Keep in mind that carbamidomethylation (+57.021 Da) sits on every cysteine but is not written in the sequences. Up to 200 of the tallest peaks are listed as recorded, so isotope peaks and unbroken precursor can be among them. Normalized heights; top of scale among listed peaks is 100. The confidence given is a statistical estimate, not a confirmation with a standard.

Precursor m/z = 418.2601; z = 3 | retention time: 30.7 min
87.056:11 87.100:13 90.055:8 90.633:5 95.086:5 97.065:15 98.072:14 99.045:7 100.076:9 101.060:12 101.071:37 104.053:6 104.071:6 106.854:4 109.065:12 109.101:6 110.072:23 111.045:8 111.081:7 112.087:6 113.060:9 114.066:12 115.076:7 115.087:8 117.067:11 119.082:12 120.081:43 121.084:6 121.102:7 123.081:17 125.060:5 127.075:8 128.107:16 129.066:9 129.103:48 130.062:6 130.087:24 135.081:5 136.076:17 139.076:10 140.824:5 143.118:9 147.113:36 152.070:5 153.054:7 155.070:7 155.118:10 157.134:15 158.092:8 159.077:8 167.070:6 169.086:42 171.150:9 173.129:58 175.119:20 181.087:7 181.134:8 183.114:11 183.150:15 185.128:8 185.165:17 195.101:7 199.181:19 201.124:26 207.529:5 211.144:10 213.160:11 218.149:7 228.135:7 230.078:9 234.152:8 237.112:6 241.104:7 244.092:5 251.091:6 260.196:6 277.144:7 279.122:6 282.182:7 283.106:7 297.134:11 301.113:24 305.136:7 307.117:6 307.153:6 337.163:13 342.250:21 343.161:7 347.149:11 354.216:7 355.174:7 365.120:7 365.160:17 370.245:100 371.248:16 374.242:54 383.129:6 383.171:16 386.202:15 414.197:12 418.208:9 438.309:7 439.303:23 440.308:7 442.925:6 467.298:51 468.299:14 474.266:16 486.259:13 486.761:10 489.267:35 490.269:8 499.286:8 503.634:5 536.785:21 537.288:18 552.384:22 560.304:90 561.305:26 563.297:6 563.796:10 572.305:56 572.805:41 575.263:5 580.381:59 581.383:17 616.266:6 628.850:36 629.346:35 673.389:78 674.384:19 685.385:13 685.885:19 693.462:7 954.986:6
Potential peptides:
* KAGIPIIADGGIK, 99%
Chemical formula: C57H101N15O16
Calculated monoisotopic mass: 1251.7551 Da
Precursor mass error: +2.7 ppm
Share of listed intensity explained: 40%
Protein: Inosine-5'-monophosphate dehydrogenase (guaB, B0MGB3)
Neutral mass: 1251.758 Da
Order not shown by the fragments: K1-I4
Annotation: y1 at 147.113; y2 at 260.196; y4 at 374.242; y5 at 489.267; y6 at 560.304; y7 at 673.389; b4 at 370.245; b5 at 467.298; b5++ at 234.152; b6 at 580.381; b7 at 693.462; y1-H2O at 129.103; y1-NH3 at 130.087; b2-NH3 at 183.114; b3-H2O++ at 120.081; b6-NH3++ at 282.182; a4 at 342.250; a5 at 439.303; a6 at 552.384; int GGI at 228.135; int DGG at 230.078; int ADG at 244.092; int ADGG at 301.113; int DGGI at 343.161; b4 isotope at 371.248; a5 isotope at 440.308; b5 isotope at 468.299; y5 isotope at 490.269; y6 isotope at 561.305; b6 isotope at 581.383

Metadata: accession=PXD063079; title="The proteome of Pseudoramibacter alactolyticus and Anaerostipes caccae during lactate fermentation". The study covers Anaerostipes caccae and Pseudoramibacter alactolyticus. Sample details: material: cells; time: mid-exponential phase. The enzyme used for digestion was trypsin. The spectra come from Q Exactive, and fragmentation was by HCD.